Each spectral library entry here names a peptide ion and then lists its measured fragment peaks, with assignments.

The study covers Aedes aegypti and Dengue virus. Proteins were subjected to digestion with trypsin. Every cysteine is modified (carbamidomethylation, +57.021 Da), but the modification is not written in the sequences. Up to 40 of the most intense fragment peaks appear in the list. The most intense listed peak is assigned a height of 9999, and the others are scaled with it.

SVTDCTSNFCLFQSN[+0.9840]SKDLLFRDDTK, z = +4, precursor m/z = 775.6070
#1 217.081/2822 int TD
#2 230.149/1367 y(2)-H2O
#3 246.127/1399 int CL-CO
#4 248.160/9999 y(2)
#5 274.121/1377 int CL
#6 276.065/1590 int DC
#7 276.134/1931 int FQ
#8 286.103/1832
#9 288.155/1753 b(3)
#10 363.190/1221 y(3)
#11 377.112/1941 int TDC
#12 387.151/1468
#13 421.188/1587 int FCL
#14 669.356/5952 y(11)(2+)
#15 726.868/2289 y(12)(2+)
#16 727.371/2474 y(12)(2+) isotope
#17 761.384/1356 y(13)-H2O(2+)
#18 770.385/5082 y(13)(2+)
#19 781.384/2448 y(6)
#20 825.415/1371 y(14)-H2O(2+)
#21 825.903/4357 y(14)-NH3(2+)
#22 826.420/2829
#23 834.414/2483 y(14)(2+)
#24 894.467/2013 y(7)
#25 907.949/5258 y(15)(2+)
#26 964.493/3691 y(16)(2+)
#27 1007.549/3266 y(8)
#28 1036.000/1384 y(17)-NH3(2+)
#29 1044.507/3664 y(17)(2+)
#30 1090.550/2317
#31 1118.041/1892 y(18)(2+)
#32 1122.579/2607 y(9)
#33 1175.563/1931
#34 1210.587/1235
#35 1218.588/2007 y(20)(2+)
#36 1269.112/1271 y(21)(2+)
#37 1292.614/1378
#38 1337.705/5683 y(11)
#39 1452.738/1787 y(12)
#40 1539.761/1922 y(13)
Conf.: 99%